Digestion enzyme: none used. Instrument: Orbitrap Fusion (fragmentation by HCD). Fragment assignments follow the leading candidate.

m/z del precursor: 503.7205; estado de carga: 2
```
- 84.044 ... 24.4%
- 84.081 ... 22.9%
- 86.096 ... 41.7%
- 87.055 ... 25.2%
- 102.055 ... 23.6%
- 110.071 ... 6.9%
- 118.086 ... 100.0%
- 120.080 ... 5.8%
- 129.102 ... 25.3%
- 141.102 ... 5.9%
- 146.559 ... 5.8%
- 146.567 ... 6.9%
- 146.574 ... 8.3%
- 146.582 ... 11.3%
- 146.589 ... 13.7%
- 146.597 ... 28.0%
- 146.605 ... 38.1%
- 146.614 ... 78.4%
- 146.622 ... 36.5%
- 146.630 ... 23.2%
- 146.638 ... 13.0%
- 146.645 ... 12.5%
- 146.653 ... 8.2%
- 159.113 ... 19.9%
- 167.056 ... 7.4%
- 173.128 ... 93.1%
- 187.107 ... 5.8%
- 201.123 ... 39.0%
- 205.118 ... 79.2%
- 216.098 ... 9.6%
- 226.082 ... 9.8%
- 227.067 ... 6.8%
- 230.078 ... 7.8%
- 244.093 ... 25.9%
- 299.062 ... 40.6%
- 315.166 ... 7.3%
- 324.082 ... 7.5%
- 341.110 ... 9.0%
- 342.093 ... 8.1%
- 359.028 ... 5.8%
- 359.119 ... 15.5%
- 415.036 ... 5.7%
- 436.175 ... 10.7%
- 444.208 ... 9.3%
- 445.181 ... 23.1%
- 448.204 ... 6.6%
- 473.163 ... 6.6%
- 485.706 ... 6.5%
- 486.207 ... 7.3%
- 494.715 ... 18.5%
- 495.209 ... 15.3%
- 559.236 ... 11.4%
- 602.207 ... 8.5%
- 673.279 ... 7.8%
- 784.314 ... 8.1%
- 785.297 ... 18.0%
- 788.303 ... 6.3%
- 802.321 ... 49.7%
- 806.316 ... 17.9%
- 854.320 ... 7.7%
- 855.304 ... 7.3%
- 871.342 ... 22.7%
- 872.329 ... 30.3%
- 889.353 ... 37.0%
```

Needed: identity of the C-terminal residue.
Residue: valine (V).

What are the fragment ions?
imm E-H2O = 84.044; imm L/I = 86.096; imm N = 87.055; imm E = 102.055; y1 = 118.086; a2 = 173.128; y2-H2O = 187.107; b2 = 201.123; y2 = 205.118; NE-CO internal = 216.098; NE-H2O internal = 226.082; DN internal = 230.078; NE internal = 244.093; b3 = 315.166; NED-H2O internal = 341.110; NED internal = 359.119; b4 = 444.208; y4 = 448.204; NEDN internal = 473.163; parent-H2O²⁺ = 494.715; parent-NH3²⁺ = 495.209; b5 = 559.236; b6 = 673.279; b7-H2O = 784.314; b7-NH3 = 785.297; y7-H2O = 788.303; b7 = 802.321; y7 = 806.316; b8-H2O = 871.342; b8-NH3 = 872.329; b8 = 889.353

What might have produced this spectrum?
SLNEDNESV, 0.99

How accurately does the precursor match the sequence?
The calculated value is m/z 503.7198, and the resulting error is +1.4 ppm.

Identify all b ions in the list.
b2, b3, b4, b5, b6, b7 and b8.

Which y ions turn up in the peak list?
y1, y2, y4 and y7.

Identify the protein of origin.
Kinesin-like protein KIF2A (KIF2A, O00139), residues 31 to 39.